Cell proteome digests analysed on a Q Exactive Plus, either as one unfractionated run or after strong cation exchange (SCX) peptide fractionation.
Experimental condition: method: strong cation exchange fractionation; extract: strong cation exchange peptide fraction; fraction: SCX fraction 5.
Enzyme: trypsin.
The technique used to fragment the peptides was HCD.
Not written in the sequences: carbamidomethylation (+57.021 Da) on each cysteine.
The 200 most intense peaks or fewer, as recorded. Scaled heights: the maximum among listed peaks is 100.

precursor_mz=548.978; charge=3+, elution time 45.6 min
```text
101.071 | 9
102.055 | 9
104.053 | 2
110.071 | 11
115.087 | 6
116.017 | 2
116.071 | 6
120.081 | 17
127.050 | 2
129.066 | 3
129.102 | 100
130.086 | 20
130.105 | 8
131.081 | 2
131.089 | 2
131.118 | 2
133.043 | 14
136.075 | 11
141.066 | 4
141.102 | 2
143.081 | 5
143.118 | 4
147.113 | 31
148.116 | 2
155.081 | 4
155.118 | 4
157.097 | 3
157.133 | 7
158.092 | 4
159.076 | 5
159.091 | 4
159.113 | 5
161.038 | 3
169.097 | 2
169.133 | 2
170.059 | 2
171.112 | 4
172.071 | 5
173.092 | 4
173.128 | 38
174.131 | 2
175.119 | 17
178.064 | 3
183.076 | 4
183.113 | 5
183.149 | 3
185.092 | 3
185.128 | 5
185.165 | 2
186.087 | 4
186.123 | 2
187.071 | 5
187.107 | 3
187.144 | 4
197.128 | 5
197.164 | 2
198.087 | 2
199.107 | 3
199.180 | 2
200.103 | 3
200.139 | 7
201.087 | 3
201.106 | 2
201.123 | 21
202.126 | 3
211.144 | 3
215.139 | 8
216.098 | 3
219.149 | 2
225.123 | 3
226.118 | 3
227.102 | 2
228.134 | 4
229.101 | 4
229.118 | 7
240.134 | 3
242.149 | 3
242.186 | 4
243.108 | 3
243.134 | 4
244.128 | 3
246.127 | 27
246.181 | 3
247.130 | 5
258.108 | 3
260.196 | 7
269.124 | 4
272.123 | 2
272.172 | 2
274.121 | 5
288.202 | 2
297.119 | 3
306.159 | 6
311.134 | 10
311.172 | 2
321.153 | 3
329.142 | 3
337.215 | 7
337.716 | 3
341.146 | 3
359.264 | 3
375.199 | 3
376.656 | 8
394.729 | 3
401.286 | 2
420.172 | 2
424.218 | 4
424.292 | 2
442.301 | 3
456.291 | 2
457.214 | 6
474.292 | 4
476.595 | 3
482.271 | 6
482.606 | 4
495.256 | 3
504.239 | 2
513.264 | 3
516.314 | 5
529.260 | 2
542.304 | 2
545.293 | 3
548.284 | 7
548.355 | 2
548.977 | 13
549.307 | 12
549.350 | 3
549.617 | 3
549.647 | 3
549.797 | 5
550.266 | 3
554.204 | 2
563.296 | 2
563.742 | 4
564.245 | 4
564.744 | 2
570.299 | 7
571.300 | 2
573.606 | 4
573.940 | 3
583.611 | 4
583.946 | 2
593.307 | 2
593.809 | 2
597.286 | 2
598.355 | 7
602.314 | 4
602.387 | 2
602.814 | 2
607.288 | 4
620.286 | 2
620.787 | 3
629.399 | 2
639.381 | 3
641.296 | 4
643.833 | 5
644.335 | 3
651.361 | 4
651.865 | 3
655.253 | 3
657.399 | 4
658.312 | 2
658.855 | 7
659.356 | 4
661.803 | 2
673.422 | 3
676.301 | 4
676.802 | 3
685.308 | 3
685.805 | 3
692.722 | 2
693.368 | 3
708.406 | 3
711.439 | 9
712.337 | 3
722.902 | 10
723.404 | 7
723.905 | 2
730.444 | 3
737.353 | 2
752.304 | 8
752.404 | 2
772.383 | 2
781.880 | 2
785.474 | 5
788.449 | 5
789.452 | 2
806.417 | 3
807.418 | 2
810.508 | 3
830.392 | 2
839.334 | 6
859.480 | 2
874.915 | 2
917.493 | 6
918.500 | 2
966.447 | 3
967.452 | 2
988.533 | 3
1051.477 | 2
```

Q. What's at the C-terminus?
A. Lysine, symbol K.

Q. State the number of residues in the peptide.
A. Length: 15 residues.

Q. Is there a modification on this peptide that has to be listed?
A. Modifications to report: none.

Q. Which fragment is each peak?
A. y1+ = 147.11, y2+ = 260.20, y3+ = 359.26, y4+ = 474.29, y5+ = 602.39, y6+ = 673.42, y6++ = 337.22, y7+ = 788.45, y7++ = 394.73, y8+ = 917.49, y9+ = 988.53, y10++ = 545.29, y11++ = 602.31, y12++ = 658.86, y13++ = 722.90, y13+++ = 482.27, b2+ = 201.12, b4+ = 442.30, b12++ = 643.83, b13++ = 693.37, y1-H2O+ = 129.10, y1-NH3+ = 130.09, y2-H2O+ = 242.19, y11-H2O++ = 593.31, b2-H2O+ = 183.11, b4-H2O+ = 424.29, b6-H2O+ = 639.38, b10-H2O++ = 513.26, a2+ = 173.13, parent+++ = 548.98, immonium E = 102.06, y1-H2O+ M+1 = 130.11, y1-NH3+ M+1 = 131.09, y1+ M+1 = 148.12, a2+ M+1 = 174.13, b2+ M+1 = 202.13, y6++ M+1 = 337.72, y13+++ M+1 = 482.61, parent+++ M+1 = 549.31, parent+++ M+2 = 549.65, y11-H2O++ M+1 = 593.81, y11++ M+1 = 602.81, b12++ M+1 = 644.34, y12++ M+1 = 659.36, y13++ M+1 = 723.40, y13++ M+2 = 723.91, y7+ M+1 = 789.45, y8+ M+1 = 918.50

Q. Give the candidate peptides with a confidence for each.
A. SLKLNTAEDAKDVIK
Confidence: very strong